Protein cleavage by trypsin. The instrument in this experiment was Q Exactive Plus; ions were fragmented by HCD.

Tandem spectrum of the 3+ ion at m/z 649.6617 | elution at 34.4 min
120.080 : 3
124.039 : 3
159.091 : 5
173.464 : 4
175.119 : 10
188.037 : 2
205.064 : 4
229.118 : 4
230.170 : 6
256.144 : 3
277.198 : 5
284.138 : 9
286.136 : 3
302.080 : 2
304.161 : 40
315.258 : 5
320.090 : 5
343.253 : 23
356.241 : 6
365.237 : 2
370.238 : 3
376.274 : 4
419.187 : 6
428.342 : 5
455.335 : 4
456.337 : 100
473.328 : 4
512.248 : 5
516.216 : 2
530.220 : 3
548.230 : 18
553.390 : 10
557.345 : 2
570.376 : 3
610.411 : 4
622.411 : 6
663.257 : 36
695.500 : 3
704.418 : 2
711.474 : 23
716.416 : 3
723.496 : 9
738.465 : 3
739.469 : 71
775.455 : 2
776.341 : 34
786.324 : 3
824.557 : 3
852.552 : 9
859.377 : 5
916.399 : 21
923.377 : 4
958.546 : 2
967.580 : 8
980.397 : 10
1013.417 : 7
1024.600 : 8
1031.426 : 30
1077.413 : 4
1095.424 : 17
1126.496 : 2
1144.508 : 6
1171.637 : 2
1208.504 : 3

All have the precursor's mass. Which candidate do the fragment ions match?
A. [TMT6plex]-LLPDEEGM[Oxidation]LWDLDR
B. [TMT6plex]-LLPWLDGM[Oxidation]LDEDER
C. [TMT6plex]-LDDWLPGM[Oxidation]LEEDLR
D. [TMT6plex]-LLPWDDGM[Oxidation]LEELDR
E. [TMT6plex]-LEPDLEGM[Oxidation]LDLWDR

Best fit: B
The b and y ion matches total 4 for A, 18 for B, 2 for C, 6 for D and 2 for E.

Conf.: 99%
Labelled peaks:
175.12,y1
304.16,y2
419.19,y3
548.23,y4
663.26,y5
776.34,y6
923.38,y7
980.40,y8
1095.42,y9
1208.50,y10
343.25,b1
456.34,b2
553.39,b3
739.47,b4
852.55,b5
967.58,b6
1024.60,b7
1171.64,b8
530.22,y4-H2O
859.38,y7-CH4SO
916.40,y8-CH4SO
1031.43,y9-CH4SO
1077.41,y9-H2O
1144.51,y10-CH4SO
315.26,a1
428.34,a2
711.47,a4
824.56,a5
205.06,internal GM[Oxidation]
229.12,internal LD
256.14,internal PW-CO
284.14,internal PW
320.09,internal DGM[Oxidation]
512.25,internal PWLD
159.09,immonium W
230.17,cleaved tag